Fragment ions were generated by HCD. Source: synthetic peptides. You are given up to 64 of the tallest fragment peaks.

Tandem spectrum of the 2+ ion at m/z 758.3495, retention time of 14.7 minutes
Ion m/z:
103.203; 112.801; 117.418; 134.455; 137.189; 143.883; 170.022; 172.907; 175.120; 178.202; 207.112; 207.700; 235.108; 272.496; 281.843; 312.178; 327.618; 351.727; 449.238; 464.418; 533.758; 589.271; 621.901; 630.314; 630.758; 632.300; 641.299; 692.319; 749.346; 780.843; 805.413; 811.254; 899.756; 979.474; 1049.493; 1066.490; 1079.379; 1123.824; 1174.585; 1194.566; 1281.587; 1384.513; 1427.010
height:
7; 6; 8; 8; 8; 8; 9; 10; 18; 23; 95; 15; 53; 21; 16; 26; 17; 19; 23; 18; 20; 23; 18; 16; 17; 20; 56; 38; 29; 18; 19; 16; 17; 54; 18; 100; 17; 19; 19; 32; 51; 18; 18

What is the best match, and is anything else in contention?
SFSQSSSLNEHHR (very strong, 99%)

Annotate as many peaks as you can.
| m/z | ion |
|---|---|
| 1066.490 | y9 |
| 207.112 | a2 |
| 641.299 | y11++ |
| 979.474 | y8 |
| 235.108 | b2 |
| 1281.587 | y11 |
| 692.319 | y5 |
| 1194.566 | y10 |
| 749.346 | parent-H2O++ |
| 312.178 | y2 |
| 589.271 | y10-NH3++ |
| 449.238 | y3 |
| 533.758 | y9++ |
| 632.300 | y11-H2O++ |
| 805.413 | y6 |
| 175.120 | y1 |
| 1049.493 | y9-NH3 |

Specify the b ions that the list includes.
b2.

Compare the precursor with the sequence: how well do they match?
Calculated m/z: 758.3504; error: -1.2 ppm.

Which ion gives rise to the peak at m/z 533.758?
Ion y9++ is the peak at m/z 533.758: the last 9 residues (SSSLNEHHR), charge 2+.